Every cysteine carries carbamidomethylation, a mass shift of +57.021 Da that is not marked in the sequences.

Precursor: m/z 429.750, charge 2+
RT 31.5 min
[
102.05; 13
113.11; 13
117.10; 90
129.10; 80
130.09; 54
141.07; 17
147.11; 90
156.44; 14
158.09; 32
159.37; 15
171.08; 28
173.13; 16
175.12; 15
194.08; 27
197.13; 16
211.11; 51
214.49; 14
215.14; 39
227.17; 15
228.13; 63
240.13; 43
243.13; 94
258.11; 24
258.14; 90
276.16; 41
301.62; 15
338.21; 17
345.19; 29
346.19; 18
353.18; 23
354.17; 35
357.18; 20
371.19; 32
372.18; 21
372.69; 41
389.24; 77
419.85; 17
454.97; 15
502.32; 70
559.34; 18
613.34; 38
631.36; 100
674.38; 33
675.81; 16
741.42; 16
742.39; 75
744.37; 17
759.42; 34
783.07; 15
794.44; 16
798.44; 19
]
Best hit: VQELLEK
ID confidence: 60%
Competing matches: VQELIEK (40%)
The sequence fits with Ile and with Leu.
Fragment ions, assuming the first: 102.05 = immonium E; 129.10 = y(1)-H2O+; 130.09 = y(1)-NH3+; 147.11 = y(1)+; 211.11 = b(2)-NH3+; 215.14 = int. EL-CO; 227.17 = int. LL; 228.13 = b(2)+; 243.13 = int. EL; 258.11 = int. QE; 258.14 = y(2)-H2O+; 276.16 = y(2)+; 353.18 = int. QEL-H2O; 357.18 = b(3)+; 371.19 = int. QEL; 389.24 = y(3)+; 502.32 = y(4)+; 631.36 = y(5)+; 741.42 = y(6)-H2O+; 742.39 = y(6)-NH3+; 759.42 = y(6)+

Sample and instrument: Digested with trypsin. Fragmentation by HCD; spectra measured on Q Exactive.